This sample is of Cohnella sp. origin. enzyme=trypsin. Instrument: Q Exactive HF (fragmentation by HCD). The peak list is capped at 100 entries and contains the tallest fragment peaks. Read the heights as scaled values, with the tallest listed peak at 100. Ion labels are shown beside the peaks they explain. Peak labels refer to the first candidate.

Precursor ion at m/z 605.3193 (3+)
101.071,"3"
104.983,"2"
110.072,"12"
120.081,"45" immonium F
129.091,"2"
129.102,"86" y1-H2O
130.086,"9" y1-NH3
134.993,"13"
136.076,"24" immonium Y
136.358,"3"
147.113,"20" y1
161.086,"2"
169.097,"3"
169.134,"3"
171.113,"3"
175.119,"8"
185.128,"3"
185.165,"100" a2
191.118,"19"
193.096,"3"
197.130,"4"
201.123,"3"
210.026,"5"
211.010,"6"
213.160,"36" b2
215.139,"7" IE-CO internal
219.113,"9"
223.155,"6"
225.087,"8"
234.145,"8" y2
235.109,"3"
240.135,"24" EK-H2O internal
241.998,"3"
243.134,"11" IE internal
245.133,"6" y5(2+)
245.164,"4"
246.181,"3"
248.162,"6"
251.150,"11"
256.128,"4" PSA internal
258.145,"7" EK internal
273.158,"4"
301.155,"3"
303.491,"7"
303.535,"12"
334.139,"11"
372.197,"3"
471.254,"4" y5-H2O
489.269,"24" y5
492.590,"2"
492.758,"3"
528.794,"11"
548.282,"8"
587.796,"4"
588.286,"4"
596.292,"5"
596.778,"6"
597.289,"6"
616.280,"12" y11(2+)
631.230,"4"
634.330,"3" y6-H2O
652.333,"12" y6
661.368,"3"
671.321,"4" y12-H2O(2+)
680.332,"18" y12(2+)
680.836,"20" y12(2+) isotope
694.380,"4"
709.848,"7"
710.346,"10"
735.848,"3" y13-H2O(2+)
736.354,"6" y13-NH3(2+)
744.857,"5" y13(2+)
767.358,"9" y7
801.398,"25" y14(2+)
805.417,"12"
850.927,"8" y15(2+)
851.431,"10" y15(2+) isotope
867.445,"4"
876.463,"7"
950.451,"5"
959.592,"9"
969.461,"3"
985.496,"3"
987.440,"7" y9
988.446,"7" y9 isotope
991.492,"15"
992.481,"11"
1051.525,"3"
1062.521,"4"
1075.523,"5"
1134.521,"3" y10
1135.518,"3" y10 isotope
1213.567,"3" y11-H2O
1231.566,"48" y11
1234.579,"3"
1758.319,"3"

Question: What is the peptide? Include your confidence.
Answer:
#1 LVIEKPFGYDYPSASK (99%)

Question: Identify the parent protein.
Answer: Glucose-6-phosphate 1-dehydrogenase (zwf, A0ABT6TML4, Cohnella hashimotonis), residues 156 to 171.

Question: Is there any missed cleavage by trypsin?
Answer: No site was missed.

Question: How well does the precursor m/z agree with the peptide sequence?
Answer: The expected m/z is 605.3172, making the error +3.5 ppm.

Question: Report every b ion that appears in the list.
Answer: b2.